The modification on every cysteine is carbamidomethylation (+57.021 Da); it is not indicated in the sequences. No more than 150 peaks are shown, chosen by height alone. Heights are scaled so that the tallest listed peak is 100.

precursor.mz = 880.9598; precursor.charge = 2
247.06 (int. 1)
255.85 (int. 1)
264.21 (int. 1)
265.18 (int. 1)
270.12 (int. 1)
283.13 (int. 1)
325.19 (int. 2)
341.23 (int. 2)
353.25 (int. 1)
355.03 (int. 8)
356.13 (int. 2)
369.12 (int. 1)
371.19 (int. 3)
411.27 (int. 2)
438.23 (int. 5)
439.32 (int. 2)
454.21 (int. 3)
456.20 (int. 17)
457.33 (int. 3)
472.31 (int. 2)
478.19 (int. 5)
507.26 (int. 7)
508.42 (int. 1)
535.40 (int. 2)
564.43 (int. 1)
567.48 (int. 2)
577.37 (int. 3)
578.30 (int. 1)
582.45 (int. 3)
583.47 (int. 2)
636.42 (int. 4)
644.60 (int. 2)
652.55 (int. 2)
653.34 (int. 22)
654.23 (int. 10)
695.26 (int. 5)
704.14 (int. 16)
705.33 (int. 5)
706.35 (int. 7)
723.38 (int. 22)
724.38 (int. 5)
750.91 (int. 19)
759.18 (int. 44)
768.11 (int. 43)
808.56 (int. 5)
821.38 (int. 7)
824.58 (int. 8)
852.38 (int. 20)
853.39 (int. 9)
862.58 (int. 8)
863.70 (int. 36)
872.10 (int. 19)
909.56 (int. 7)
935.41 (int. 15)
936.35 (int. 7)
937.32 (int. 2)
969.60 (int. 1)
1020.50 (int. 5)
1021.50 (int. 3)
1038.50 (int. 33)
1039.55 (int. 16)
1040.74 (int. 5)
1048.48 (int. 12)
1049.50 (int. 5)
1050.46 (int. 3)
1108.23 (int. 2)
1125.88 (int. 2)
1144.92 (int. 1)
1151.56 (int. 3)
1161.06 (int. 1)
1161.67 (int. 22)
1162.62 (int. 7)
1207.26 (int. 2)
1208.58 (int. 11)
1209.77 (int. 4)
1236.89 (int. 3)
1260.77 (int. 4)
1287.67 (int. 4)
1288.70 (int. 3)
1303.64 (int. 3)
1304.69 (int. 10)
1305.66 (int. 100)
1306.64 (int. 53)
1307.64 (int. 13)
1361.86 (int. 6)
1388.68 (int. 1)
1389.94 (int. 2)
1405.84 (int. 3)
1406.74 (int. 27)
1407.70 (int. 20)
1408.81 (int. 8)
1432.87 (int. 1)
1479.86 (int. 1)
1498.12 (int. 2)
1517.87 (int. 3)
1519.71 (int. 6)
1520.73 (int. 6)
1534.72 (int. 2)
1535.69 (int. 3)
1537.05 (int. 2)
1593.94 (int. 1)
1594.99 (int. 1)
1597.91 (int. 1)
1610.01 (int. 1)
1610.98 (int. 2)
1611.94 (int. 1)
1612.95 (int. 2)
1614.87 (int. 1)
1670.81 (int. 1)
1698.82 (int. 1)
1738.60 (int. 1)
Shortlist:
1. IIQTPGLWESENQNK[Label:2H(4)] (0.99)
Elemental formula: C77H117[2H]4N21O26
Share of listed intensity explained: 57%
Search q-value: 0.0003
Measured neutral mass: 1759.905 Da
Peak assignments:
265.18  y2
355.03  b3
356.13  b3 M+1
438.23  b4-H2O
456.20  b4
457.33  b4 M+1
507.26  y4
508.42  y4 M+1
535.40  b5-H2O
582.45  a6
636.42  y5
653.34  y11++
704.14  y12++
723.38  y6
724.38  y6 M+1
768.11  y13++
824.58  y14++
852.38  y7
853.39  y7 M+1
872.10  precursor-H2O++
909.56  b8
1038.50  y8
1039.55  y8 M+1
1151.56  y9
1208.58  y10
1209.77  y10 M+1
1287.67  y11-H2O
1305.66  y11
1306.64  y11 M+1
1406.74  y12
1407.70  y12 M+1
1534.72  y13

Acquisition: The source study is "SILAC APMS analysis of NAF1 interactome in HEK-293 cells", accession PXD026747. The biological source of the sample is Homo sapiens. Recorded for this sample: strain: Flp-In T-REx 293; material: cells; time: 3 h induction. Proteolysis was carried out with trypsin. Which instrument? LTQ Orbitrap Elite. The fragment scans are low resolution (about ±0.5 m/z).